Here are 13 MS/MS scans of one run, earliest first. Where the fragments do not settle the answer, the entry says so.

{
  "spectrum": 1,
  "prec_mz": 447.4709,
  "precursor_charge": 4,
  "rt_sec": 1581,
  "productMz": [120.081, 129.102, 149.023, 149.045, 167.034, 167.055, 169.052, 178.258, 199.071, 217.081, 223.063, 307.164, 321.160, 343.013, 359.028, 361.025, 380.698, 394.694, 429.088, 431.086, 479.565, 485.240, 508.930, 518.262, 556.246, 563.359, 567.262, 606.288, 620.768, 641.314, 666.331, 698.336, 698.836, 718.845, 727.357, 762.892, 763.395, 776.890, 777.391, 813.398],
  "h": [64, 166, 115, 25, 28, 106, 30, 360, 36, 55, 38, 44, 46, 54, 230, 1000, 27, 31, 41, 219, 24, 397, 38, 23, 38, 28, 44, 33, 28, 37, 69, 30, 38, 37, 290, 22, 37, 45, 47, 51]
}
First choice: GGKNFHFVHRSADVES
Estimated confidence: good, 90%
Calculated monoisotopic mass: 1785.8547 Da; Stretches of unproven order: G1-H6, V8-D13, E15-S16
Fragment annotation:
b6: 641.31
b6²⁺: 321.16
b7²⁺: 394.69
b13²⁺: 727.36
b13³⁺: 485.24
b14²⁺: 776.89
b14³⁺: 518.26
y2-H2O: 217.08
b13-NH3²⁺: 718.85
Imm-F: 120.08
b14²⁺ M+1: 777.39

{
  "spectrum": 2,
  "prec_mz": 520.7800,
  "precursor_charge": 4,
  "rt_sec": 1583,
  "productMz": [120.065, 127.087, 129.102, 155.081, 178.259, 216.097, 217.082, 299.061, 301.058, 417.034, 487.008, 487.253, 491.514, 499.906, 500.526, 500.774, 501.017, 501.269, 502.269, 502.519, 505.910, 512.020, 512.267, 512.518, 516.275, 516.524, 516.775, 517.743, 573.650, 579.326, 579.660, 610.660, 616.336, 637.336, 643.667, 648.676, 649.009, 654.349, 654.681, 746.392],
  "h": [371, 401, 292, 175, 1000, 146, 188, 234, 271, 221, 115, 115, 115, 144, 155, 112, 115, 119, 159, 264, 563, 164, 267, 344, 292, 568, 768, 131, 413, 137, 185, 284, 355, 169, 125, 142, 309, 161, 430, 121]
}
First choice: GPNNHLLKNM(ox)KKIVDQNT
Estimated confidence: good, 90%
Calculated monoisotopic mass: 2079.0895 Da; Stretches of unproven order: G1-P2, N3-L7, K8-D15
Fragment annotation:
y1: 120.07
b2: 155.08
b7: 746.39
b15³⁺: 573.65
b16³⁺: 616.34
b17³⁺: 654.35
y2-H2O: 216.10
y2-NH3: 217.08
a2: 127.09
precursor-H2O⁴⁺: 516.28
precursor-NH3⁴⁺: 516.52
precursor-NH3⁴⁺ M+1: 516.78

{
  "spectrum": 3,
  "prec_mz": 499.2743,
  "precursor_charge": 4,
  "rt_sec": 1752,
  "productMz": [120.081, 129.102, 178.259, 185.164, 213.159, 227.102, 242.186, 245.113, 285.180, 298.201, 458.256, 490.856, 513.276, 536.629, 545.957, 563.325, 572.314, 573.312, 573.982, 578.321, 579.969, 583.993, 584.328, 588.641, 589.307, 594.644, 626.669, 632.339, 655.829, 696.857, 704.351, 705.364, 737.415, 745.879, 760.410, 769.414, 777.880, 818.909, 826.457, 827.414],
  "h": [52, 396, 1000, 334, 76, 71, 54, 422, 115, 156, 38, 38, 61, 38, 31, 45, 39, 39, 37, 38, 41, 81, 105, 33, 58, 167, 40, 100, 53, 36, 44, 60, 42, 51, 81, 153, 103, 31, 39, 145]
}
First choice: VIKVFNDM(ox)KVRKSSTPE
Estimated confidence: good, 90%
Calculated monoisotopic mass: 1993.0666 Da; Stretches of unproven order: N6-T15, P16-E17
Fragment annotation:
y2: 245.11
y12²⁺: 704.35
y13²⁺: 777.88
y14²⁺: 827.41
y15³⁺: 594.64
y16³⁺: 632.34
b2: 213.16
b15³⁺: 583.99
y2-H2O: 227.10
y13-CH4SO²⁺: 745.88
y14-NH3²⁺: 818.91
a2: 185.16
Imm-F: 120.08
b15³⁺ M+1: 584.33

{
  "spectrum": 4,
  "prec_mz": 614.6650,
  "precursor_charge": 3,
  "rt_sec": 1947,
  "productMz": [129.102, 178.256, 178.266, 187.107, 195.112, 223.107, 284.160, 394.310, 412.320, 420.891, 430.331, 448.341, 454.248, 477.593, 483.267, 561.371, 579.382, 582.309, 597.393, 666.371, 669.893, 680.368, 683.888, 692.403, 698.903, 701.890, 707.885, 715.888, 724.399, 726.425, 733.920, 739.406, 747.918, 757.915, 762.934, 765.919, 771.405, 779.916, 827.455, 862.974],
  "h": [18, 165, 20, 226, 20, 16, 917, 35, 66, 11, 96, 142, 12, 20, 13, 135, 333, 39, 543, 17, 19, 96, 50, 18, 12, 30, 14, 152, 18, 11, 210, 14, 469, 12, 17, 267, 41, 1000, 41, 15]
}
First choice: APQM(ox)RAAPRPAPVAQPPA
Estimated confidence: good, 90%
Calculated monoisotopic mass: 1840.9730 Da; Stretches of unproven order: A1-A11, P12-V13, P17-A18
Fragment annotation:
y2: 187.11
y3: 284.16
b11²⁺: 582.31
b13²⁺: 680.37
b14²⁺: 715.89
b15²⁺: 779.92
b15-NH3²⁺: 771.41
internal-PP: 195.11

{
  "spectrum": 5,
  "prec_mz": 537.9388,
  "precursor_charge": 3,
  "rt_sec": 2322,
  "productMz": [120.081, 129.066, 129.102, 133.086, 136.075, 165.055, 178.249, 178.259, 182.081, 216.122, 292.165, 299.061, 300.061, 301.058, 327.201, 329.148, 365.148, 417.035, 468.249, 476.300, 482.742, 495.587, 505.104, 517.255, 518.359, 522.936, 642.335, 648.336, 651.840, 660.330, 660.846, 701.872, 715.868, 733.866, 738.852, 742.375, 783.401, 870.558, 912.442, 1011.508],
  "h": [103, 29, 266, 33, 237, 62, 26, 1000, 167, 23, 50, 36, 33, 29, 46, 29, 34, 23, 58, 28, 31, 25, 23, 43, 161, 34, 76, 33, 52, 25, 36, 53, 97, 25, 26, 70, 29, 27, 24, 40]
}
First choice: GAYKVETKKYDFY
Estimated confidence: good, 90%
Calculated monoisotopic mass: 1610.7981 Da; Stretches of unproven order: G1-A2, K4-E6, T7-D11
Fragment annotation:
y1: 182.08
y2: 329.15
y7²⁺: 482.74
y10²⁺: 660.85
y11²⁺: 742.38
b2: 129.07
b6: 648.34
b11²⁺: 642.34
b12²⁺: 715.87
y10-H2O²⁺: 651.84
y11-NH3²⁺: 733.87
Imm-F: 120.08
Imm-Y: 136.08

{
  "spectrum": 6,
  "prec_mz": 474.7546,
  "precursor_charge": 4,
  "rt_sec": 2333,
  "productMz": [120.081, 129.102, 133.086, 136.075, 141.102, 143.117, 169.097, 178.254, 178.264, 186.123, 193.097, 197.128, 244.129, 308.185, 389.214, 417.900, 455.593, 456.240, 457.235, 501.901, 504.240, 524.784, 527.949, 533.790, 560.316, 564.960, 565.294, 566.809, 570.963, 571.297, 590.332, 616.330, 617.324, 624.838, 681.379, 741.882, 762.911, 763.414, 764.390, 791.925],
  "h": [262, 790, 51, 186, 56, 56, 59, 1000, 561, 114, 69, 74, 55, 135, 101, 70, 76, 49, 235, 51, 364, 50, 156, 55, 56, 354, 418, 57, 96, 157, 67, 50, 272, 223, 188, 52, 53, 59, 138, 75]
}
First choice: GKEGYIERKAFLDRVD
Estimated confidence: firm, 99%
Calculated monoisotopic mass: 1894.9901 Da; Stretches of unproven order: G1-K2, R8-A10, R14-D16
Fragment annotation:
y3: 389.21
y4: 504.24
y5: 617.32
y6: 764.39
y9²⁺: 560.32
y10²⁺: 624.84
y11²⁺: 681.38
y12²⁺: 762.91
y13³⁺: 527.95
y14³⁺: 570.96
b2: 186.12
b10²⁺: 566.81
y10-NH3²⁺: 616.33
b2-NH3: 169.10
Imm-F: 120.08
Imm-Y: 136.08
y14³⁺ M+1: 571.30
y12²⁺ M+1: 763.41

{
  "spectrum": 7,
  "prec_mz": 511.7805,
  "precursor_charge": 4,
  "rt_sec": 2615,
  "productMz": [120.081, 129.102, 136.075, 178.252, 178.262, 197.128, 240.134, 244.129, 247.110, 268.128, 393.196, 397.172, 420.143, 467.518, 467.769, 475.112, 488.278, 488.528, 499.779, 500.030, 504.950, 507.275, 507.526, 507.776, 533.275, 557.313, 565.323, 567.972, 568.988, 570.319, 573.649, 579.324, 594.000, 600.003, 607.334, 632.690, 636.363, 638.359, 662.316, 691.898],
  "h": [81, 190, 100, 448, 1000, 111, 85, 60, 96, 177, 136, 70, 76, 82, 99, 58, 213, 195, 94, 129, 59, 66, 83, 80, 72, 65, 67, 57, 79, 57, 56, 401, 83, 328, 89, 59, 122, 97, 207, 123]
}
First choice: (pyro)-QLTGYRVRVTPKEKTGPM
Estimated confidence: good, 90%
Calculated monoisotopic mass: 2043.0935 Da; Stretches of unproven order: Q1-L2, G4-T10, P11-K12, K14-G16, P17-M18
Fragment annotation:
y2: 247.11
y5: 533.28
y6: 662.32
y15³⁺: 573.65
y16³⁺: 607.33
b10²⁺: 579.32
b12²⁺: 691.90
b16³⁺: 600.00
b10-H2O²⁺: 570.32
a2: 197.13
precursor-H2O⁴⁺: 507.28
precursor-NH3⁴⁺: 507.53
Imm-Y: 136.08
precursor-NH3⁴⁺ M+1: 507.78

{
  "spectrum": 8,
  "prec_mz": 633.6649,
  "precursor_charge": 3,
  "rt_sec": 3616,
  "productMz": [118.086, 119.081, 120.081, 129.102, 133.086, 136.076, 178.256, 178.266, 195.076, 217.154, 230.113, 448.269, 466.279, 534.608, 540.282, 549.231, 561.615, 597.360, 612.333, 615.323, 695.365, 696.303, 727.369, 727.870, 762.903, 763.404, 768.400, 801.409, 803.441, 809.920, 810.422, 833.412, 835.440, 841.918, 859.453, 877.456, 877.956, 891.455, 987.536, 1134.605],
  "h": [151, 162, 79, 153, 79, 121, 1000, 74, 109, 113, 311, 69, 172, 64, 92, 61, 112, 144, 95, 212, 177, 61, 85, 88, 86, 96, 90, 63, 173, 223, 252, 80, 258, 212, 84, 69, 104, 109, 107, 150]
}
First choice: TQNNFRLLFKGSEM(ox)VV
Estimated confidence: good, 90%
Calculated monoisotopic mass: 1897.9720 Da; Stretches of unproven order: T1-Q2, N3-L8, K10-E13
Fragment annotation:
y1: 118.09
y2: 217.15
y14²⁺: 835.44
b2: 230.11
b8: 987.54
b9: 1134.61
b13²⁺: 768.40
b14²⁺: 841.92
b15²⁺: 891.46
y14-CH4SO²⁺: 803.44
b12-NH3²⁺: 695.37
b14-NH3²⁺: 833.41
precursor-CH4SO³⁺: 612.33
Imm-F: 120.08

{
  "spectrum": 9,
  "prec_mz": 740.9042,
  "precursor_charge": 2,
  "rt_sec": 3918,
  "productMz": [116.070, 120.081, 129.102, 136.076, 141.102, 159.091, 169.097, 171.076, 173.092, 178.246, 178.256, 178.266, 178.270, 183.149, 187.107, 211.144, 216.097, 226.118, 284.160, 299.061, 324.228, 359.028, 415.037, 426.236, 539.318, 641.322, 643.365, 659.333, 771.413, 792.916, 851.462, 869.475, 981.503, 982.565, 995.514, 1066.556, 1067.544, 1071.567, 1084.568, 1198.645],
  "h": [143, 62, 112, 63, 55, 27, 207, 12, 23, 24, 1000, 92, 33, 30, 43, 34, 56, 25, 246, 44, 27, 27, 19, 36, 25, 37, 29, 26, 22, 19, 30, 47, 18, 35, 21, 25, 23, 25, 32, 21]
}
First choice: SQPLIGTQSTAIPAP
Estimated confidence: firm, 99%
Calculated monoisotopic mass: 1479.7933 Da; Stretches of unproven order: S1-Q2, P3-L4, G6-A11
Fragment annotation:
y1: 116.07
y2: 187.11
y3: 284.16
b2: 216.10
b4: 426.24
b5: 539.32
b11: 1084.57
y2-H2O: 169.10
b10-H2O: 995.51
b11-H2O: 1066.56
b11-NH3: 1067.54
internal-PLI: 324.23

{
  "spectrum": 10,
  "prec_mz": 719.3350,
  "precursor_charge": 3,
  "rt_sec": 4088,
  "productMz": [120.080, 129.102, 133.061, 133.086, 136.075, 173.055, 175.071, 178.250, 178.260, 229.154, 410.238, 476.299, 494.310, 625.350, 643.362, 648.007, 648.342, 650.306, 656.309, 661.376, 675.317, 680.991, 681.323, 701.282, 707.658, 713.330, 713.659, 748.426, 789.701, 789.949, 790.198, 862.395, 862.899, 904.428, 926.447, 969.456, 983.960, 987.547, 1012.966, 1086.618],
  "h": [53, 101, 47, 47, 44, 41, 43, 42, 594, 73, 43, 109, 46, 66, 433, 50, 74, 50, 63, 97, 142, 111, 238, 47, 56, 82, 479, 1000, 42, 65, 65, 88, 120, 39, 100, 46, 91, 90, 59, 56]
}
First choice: DSEEEIREAFRVFDKDGN
Estimated confidence: tentative, 60%
Fragment annotation:
y1: 133.06
y17³⁺: 680.99
b14²⁺: 862.40
b15²⁺: 926.45
b16²⁺: 983.96
y2-NH3: 173.06
y15-NH3²⁺: 904.43
a2: 175.07
precursor-H2O³⁺: 713.33
precursor-NH3³⁺: 713.66
Imm-F: 120.08
y17³⁺ M+1: 681.32
b14²⁺ M+1: 862.90

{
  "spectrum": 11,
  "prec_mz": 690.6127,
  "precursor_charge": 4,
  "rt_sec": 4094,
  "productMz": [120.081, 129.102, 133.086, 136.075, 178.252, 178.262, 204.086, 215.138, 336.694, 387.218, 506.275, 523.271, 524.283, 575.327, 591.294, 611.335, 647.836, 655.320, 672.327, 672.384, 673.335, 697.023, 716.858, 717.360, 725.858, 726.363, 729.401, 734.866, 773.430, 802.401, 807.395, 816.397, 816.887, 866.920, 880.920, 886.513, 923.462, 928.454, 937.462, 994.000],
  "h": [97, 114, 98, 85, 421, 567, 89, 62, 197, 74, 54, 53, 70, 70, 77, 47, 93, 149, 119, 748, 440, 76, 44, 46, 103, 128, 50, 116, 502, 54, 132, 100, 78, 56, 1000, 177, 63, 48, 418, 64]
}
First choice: AARPGFQQTSHLSSYEIITPWRLT
Estimated confidence: good, 90%
Calculated monoisotopic mass: 2758.4191 Da; Stretches of unproven order: A1-H11, W21-T24
Fragment annotation:
y4: 575.33
y5: 672.38
y5²⁺: 336.69
y6: 773.43
y6²⁺: 387.22
y7: 886.51
b11²⁺: 591.29
b12²⁺: 647.84
b14²⁺: 734.87
b15²⁺: 816.40
b16²⁺: 880.92
b17²⁺: 937.46
b18²⁺: 994.00
y2-H2O: 215.14
b14-H2O²⁺: 725.86
b15-H2O²⁺: 807.40
b17-H2O²⁺: 928.45
Imm-F: 120.08
Imm-Y: 136.08
b14-H2O²⁺ M+1: 726.36

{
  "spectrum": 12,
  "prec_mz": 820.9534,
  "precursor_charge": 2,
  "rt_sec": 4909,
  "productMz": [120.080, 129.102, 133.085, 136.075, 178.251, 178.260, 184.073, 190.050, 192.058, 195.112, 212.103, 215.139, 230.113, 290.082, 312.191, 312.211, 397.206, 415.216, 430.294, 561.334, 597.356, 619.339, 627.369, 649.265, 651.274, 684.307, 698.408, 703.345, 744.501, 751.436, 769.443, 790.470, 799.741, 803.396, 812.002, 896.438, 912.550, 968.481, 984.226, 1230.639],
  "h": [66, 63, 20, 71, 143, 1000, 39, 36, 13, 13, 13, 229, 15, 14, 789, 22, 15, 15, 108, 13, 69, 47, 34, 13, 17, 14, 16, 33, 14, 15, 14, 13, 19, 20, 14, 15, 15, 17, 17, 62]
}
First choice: AIETIVAAM(ox)SNLVPPV
Estimated confidence: good, 90%
Calculated monoisotopic mass: 1639.8855 Da; Stretches of unproven order: A1-T4, I5-V6, M9-L12, P15-V16
Fragment annotation:
y2: 215.14
y3: 312.19
b4: 415.22
b6: 627.37
b7: 698.41
b8: 769.44
b12: 1230.64
b4-H2O: 397.21
b8-H2O: 751.44

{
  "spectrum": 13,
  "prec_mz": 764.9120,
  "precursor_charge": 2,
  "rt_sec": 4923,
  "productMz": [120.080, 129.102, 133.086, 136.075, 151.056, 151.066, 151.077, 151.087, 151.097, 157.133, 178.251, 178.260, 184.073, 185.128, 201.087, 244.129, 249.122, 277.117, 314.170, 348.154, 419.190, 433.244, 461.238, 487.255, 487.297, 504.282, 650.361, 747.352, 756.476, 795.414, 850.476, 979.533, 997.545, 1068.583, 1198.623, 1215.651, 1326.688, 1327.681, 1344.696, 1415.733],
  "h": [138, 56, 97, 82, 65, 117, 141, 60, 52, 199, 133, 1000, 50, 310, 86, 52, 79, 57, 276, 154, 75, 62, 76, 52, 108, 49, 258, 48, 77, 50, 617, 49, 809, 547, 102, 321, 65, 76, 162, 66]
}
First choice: LAEFAFSLYRQLA
Estimated confidence: firm, 99%
Calculated monoisotopic mass: 1527.8086 Da; Stretches of unproven order: S7-L8, L12-A13
Fragment annotation:
y4: 487.30
y5: 650.36
y7: 850.48
y8: 997.55
y9: 1068.58
y10: 1215.65
y11: 1344.70
y12: 1415.73
b2: 185.13
b3: 314.17
b4: 461.24
b10: 1198.62
b11: 1326.69
y8-H2O: 979.53
a2: 157.13
a4: 433.24
internal-AE: 201.09
internal-EF-CO: 249.12
internal-EF: 277.12
internal-AEF: 348.15
internal-AEFA: 419.19
Imm-F: 120.08
Imm-Y: 136.08
b11 M+1: 1327.68

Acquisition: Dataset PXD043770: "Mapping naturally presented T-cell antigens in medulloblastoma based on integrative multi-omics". The sample was obtained from Homo sapiens. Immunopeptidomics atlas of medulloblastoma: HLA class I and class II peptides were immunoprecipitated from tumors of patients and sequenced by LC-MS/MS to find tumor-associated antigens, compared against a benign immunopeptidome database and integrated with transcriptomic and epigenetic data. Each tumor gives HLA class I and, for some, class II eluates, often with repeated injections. The sample: material: brain tumor tissue; clinical group: medulloblastoma; extract: HLA class II immunoprecipitation (Tü39 and L243). Enzyme: none (no digestion step). Peptides were fragmented with HCD and the spectra were recorded on Orbitrap Fusion Lumos.